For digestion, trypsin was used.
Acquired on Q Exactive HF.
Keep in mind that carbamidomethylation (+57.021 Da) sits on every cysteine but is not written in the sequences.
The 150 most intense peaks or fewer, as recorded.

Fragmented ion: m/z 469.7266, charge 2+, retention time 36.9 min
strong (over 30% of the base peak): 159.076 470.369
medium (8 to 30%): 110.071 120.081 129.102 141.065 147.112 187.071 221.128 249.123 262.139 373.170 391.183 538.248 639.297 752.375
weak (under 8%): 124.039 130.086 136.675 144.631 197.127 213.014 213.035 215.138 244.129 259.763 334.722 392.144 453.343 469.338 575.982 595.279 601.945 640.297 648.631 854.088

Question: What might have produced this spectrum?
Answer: GELTFEDK
Conf.: 98%

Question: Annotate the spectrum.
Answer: 159.076 a2, 187.071 b2, 262.139 y2, 639.297 y5, 538.248 y4, 373.170 y3-H2O, 129.102 y1-H2O, 221.128 TF-CO internal, 249.123 TF internal, 752.375 y6, 147.112 y1, 391.183 y3, 120.081 immonium F, 130.086 y1-NH3, 197.127 LT-H2O internal, 215.138 LT internal, 244.129 y2-H2O, 640.297 y5 13C, 392.144 FED internal

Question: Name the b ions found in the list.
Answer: b2.

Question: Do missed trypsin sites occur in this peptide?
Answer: No site was missed.